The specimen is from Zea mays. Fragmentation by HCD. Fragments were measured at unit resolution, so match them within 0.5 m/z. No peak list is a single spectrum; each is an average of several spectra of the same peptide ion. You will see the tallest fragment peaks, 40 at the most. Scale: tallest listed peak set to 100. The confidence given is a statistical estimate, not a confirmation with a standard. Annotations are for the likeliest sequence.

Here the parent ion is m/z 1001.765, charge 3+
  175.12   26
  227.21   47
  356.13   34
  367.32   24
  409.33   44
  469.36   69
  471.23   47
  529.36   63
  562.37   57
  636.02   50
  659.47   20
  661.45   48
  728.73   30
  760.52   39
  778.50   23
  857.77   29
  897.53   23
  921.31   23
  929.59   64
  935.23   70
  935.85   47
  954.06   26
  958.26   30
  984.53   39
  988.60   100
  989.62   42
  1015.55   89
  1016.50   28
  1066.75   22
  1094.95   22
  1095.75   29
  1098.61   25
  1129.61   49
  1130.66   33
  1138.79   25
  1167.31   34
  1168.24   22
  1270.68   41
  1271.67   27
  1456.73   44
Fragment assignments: y1 +R at 175.12 | y4 +C(cam)VQ at 562.37 | y5 +V at 661.45 | y6 +V at 760.52 | y7 +H at 897.53 | y8 +S at 984.53 | y9 +N at 1098.61 | y11 +GD at 1270.68 | y11++ at 636.02 | y13 +AD at 1456.73 | y14++ +V at 778.50 | y16++ +SA at 857.77 | y18++ +SN at 958.26 | y20++ +GC(cam) at 1066.75 | y21++ +G at 1094.95 | y22++ +S at 1138.79 | y23++ +G at 1167.31 | y27+++ at 935.23 | b10 at 929.59 | b4-H2O at 409.33 | y11 isotope at 1271.67
Suggested sequence: LSPEEDGSGGC(cam)SNSAVADGDNSHVVC(cam)VQR [99%]
Elemental formula: C117H187N39O50S2 | Calculated monoisotopic mass: 3002.2730 Da | Cleavages seen: 18 of 28 | Residues the ladder does not order: L1-S2, P3-D6, S12-N13, S14-A15, A17-D18, G19-D20, C26-Q28